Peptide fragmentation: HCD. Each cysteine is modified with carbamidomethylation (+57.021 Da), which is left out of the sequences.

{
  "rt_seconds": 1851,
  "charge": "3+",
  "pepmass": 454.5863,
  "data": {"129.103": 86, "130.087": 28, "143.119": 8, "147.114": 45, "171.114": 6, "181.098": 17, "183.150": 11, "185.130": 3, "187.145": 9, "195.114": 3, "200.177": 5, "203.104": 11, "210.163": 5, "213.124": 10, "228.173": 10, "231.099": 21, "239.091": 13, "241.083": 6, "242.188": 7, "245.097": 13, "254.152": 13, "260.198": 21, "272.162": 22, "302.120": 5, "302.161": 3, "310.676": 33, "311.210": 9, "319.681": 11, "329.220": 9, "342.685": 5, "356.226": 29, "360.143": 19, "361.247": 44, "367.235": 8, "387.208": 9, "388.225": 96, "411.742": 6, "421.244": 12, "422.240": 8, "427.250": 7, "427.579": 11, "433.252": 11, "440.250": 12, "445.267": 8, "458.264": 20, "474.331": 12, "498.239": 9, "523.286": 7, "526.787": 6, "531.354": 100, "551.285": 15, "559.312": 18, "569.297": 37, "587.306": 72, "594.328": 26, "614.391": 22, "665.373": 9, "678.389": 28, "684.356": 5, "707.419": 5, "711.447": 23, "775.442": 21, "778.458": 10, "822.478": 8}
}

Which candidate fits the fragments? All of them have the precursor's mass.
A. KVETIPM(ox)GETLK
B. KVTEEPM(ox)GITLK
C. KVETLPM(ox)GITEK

B, peptide KVTEEPM(ox)GITLK.

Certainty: very high
Assigned peaks:
  129.103 y(1)-H2O+
  130.087 y(1)-NH3+
  143.119 int. GI-CO
  147.114 y(1)+
  171.114 int. GI
  200.177 a(2)+
  203.104 int. TE-CO
  210.163 b(2)-H2O+
  228.173 b(2)+
  231.099 int. TE
  242.188 y(2)-H2O+
  245.097 int. PM(ox)
  254.152 int. GIT-H2O
  260.198 y(2)+
  272.162 int. GIT
  302.120 int. PM(ox)G
  311.210 b(3)-H2O+
  329.220 b(3)+
  342.685 b(6)++
  356.226 y(7)-CH4SO++
  360.143 int. TEE
  361.247 y(3)+
  388.225 y(7)++
  433.252 precursor-CH4SO+++
  440.250 b(4)-H2O+
  458.264 b(4)+
  474.331 y(4)+
  531.354 y(5)+
  559.312 a(5)+
  569.297 b(5)-H2O+
  587.306 b(5)+
  614.391 y(6)-CH4SO+
  678.389 y(6)+
  684.356 b(6)+
  711.447 y(7)-CH4SO+
  775.442 y(7)+